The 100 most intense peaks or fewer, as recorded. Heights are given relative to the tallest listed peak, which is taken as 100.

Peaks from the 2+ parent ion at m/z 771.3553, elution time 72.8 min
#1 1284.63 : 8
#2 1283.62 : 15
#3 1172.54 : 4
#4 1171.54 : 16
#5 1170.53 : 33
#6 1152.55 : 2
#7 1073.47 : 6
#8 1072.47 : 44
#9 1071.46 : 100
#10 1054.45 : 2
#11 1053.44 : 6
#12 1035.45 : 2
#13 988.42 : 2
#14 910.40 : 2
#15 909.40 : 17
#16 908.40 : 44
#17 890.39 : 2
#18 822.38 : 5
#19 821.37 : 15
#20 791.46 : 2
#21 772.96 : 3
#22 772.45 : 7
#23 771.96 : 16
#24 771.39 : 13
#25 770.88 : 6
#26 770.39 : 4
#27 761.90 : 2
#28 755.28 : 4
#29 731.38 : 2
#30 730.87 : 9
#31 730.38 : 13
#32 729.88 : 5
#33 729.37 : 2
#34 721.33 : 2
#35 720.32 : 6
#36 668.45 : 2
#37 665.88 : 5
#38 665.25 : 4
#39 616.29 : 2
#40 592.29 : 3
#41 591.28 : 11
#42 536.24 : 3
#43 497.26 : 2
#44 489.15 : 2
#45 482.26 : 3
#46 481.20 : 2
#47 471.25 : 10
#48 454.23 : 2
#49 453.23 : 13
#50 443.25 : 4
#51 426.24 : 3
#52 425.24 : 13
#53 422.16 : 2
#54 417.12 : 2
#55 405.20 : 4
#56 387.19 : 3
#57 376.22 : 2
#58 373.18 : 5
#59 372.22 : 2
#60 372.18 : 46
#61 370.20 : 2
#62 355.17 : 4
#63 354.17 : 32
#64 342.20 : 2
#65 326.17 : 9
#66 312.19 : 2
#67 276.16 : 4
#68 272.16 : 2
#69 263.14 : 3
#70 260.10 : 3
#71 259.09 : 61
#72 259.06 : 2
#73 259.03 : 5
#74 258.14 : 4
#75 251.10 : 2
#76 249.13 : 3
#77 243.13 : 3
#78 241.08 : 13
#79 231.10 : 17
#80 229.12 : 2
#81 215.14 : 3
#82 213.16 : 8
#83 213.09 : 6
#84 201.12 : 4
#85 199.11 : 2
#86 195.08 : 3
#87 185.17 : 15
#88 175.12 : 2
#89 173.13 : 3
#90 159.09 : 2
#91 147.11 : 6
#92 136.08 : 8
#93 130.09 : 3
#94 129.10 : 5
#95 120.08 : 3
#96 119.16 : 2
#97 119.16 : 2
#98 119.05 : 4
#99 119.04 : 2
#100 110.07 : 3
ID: EELVYSTEWEEK
ID confidence: 99%
Other possibilities: n/a
Chemical formula: C69H100N14O26
Monoisotopic mass: 1540.6933 Da
Precursor error: +1.8 ppm
Intensity explained: 75%
Bond coverage: 10 of 11
Order not fixed by the main ion series: none
Fragment ions: y1-H2O 129.10, y1-NH3 130.09, Y immonium 136.08, y1 147.11, W immonium 159.09, int. LV-CO 185.17, int. LV 213.16, int. EL-CO 215.14, a2 231.10, b2-H2O 241.08, int. EL 243.13, int. YS 251.10, y2-H2O 258.14, b2 259.09, b2 isotope 260.10, int. VY 263.14, y2 276.16, int. ELV 342.20, b3-H2O 354.17, b3-H2O isotope 355.17, b3 372.18, b3 isotope 373.18, int. LVY 376.22, y3-H2O 387.19, y3 405.20, a4 443.25, b4-H2O 453.23, b4-H2O isotope 454.23, b4 471.25, int. YSTE 481.20, y8 2+ 536.24, y4 591.28, y5 720.32, y6 821.37, y6 isotope 822.38, y7-H2O 890.39, y7 908.40, y7 isotope 909.40, y7 2nd isotope 910.40, y8 1071.46, y8 isotope 1072.47, y8 2nd isotope 1073.47, y9 1170.53, y9 isotope 1171.54, y9 2nd isotope 1172.54, y10 1283.62, y10 isotope 1284.63

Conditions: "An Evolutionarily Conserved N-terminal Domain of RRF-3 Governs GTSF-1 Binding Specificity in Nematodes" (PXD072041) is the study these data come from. Organisms in this study: Caenorhabditis briggsae and Pristionchus pacificus. Conditions of this sample: material: whole animals (gravid adults); genotype: wild type; treatment: IgG control (rabbit IgG); time: adult; extract: immunoprecipitation. Digest: trypsin. Instrument: Q Exactive Plus (fragmentation by HCD).